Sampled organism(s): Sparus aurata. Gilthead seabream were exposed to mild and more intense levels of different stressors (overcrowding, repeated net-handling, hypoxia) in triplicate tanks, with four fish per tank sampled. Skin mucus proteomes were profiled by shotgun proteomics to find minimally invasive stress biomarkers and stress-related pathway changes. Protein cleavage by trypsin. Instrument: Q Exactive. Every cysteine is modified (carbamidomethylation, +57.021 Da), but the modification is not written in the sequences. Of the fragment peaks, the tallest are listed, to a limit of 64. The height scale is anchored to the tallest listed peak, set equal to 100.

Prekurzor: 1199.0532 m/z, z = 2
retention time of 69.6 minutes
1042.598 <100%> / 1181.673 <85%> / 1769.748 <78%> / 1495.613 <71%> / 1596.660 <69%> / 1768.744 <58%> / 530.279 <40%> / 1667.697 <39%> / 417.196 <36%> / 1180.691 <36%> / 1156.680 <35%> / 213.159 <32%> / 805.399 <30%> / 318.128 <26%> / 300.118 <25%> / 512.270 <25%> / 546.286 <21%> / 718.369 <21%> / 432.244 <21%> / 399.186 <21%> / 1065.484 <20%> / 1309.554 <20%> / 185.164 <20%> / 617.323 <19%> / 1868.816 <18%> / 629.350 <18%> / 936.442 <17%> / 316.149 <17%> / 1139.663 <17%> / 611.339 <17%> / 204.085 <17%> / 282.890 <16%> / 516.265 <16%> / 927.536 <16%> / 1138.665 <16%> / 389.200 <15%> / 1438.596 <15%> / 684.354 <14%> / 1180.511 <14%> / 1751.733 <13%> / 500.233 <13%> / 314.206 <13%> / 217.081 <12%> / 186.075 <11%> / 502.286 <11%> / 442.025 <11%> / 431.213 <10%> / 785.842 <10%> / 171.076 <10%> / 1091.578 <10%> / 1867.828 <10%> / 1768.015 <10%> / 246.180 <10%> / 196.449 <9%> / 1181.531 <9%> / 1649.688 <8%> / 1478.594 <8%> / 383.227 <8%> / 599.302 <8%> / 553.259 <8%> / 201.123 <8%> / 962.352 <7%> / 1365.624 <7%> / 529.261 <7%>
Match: IVTSEVTATGEEDEMSTANGEVK (secure)
PTMs: none
Molecular formula: C97H161N25O43S
Theoretical neutral mass: 2396.0901 Da
Mass error: +0.7 ppm
Bond coverage: 18 of 22
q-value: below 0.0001
Protein: Clustered mitochondria protein homolog (si:ch211-166a6.5, A0A671VX12)
Neutral mass: 2396.092 Da
Peak annotations: 185.164 -> a2, 201.123 -> int VT, 213.159 -> b2, 217.081 -> int SE, 246.180 -> y2, 300.118 -> int TSE-18, 314.206 -> b3, 316.149 -> int SEV, 318.128 -> int TSE, 383.227 -> b4-18, 417.196 -> int VTSE, 432.244 -> y4, 502.286 -> a5, 512.270 -> b5-18, 529.261 -> y5-17, 530.279 -> b5, 546.286 -> y5, 611.339 -> b6-18, 617.323 -> y6, 629.350 -> b6, 718.369 -> y7, 805.399 -> y8, 936.442 -> y9, 1065.484 -> y10, 1180.511 -> y11, 1309.554 -> y12, 1438.596 -> y13, 1478.594 -> y14-17, 1495.613 -> y14, 1596.660 -> y15, 1649.688 -> y16-18, 1667.697 -> y16, 1751.733 -> y17-17, 1768.744 -> y17, 1769.748 -> y17+i, 1867.828 -> y18, 1868.816 -> y18+i